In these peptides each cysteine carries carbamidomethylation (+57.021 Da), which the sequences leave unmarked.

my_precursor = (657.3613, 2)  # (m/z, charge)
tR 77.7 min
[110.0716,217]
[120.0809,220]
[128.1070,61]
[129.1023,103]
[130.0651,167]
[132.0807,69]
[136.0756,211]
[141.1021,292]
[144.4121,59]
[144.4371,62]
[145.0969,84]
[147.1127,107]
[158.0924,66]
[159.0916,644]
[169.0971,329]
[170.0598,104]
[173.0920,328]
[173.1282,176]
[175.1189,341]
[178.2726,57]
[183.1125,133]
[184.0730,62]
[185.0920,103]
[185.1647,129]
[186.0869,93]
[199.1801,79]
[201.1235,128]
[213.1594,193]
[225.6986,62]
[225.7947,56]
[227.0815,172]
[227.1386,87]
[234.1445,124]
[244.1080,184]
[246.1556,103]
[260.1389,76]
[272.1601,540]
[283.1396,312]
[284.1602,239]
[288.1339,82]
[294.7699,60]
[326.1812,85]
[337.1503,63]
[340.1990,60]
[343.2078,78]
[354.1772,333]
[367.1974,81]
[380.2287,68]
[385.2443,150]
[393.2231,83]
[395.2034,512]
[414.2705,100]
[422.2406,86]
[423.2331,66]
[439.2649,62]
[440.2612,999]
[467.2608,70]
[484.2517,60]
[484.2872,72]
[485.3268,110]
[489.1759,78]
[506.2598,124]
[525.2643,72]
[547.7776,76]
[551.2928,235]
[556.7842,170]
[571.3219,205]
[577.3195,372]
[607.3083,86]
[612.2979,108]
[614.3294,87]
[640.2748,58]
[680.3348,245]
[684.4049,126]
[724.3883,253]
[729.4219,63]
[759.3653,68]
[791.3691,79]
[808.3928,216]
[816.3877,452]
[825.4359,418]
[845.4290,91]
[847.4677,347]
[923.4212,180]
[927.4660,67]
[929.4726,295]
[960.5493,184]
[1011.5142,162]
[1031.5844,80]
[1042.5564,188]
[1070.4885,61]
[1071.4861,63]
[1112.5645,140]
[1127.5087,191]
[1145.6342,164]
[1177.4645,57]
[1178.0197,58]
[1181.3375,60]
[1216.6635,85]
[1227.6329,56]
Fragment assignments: y1 (147.1127); y3 (367.1974); y5 (525.2643); y6 (612.2979); y7 (759.3653); y8 (816.3877); y9 (929.4726); y10 (1042.5564); y11++ (571.3219); b2 (173.0920); b3 (272.1601); b4 (385.2443); y1-H2O (129.1023); b7-H2O (684.4049); a2 (145.0969); immonium F (120.0809); immonium Y (136.0756)
Peptide candidates:
  TAVLIGFSGTGYK, probability 99%
PTMs: none
Precursor error: +4.1 ppm
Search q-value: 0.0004
From protein: tRNA pseudouridine synthase 1 (A0A0F7SFS5)
Location: 150-162
Species: Phaffia rhodozyma
Measured neutral mass: 1312.708 Da
Residues the ladder does not order: T1-A2, G9-T10, G11-Y12
Further peaks fit a co-eluting peptide: WGFDQEGTFAR (2+, m/z 657.30): y1 (175.1189); b2 (244.1080); y2 (246.1556); y3 (393.2231); y5 (551.2928); y6 (680.3348); y7 (808.3928); y8 (923.4212); y9 (1070.4885); y10 (1127.5087)

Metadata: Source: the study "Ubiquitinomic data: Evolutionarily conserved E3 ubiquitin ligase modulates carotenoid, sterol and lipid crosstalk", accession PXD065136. Organism(s): Phaffia rhodozyma. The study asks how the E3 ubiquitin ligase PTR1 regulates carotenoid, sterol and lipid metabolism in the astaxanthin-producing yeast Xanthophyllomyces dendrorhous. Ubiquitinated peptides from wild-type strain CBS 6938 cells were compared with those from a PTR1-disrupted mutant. Sample conditions: strain: CBS 6938; material: cells; time: 12 h culture; extract: K-ε-GG ubiquitin remnant peptide enrichment. Digestion: trypsin. Mass spectrometer: Q Exactive HF-X. Fragmentation method: HCD.